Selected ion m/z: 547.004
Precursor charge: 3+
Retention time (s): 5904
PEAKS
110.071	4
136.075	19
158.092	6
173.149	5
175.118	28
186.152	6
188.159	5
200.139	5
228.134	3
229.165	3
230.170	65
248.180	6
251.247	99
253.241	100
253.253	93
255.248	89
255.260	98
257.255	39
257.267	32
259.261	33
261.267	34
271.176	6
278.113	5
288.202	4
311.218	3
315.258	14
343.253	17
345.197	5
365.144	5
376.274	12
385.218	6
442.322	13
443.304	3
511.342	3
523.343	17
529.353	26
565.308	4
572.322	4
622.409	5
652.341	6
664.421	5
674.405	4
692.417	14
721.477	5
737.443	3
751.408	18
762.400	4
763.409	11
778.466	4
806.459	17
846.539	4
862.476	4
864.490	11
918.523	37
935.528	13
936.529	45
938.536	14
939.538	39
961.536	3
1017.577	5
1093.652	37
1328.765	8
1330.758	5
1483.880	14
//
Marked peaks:
* 230.17 = whole tag
* 345.20 = b1
* 376.27 = y1
* 523.34 = y2
* 622.41 = y3
* 721.48 = y4
* 918.52 = b4
Plausible peptides:
* [+229.1629]-DK[+229.1629]TDVVFK[+229.1629]: 90%
Intensity explained: 12%
Backbone bonds with an ion: 5 of 7
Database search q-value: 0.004
Protein: Ammonium transporter, Amt family (MGAL_10B089413, A0A8B6HFW2)
Taxon: Mytilus galloprovincialis
Neutral mass: 1637.990 Da
Order taken from the database: K2-D4

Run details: Sample species: Mytilus galloprovincialis. Sample details: material: oocytes; multiplexed conditions: seawater control, DMSO 1.5 M, ethylene glycol 1.5 M, each cryoprotectant with flash freezing or monitored slow freezing; fraction: 5. Digestion: trypsin. The instrument in this experiment was LTQ Orbitrap Elite.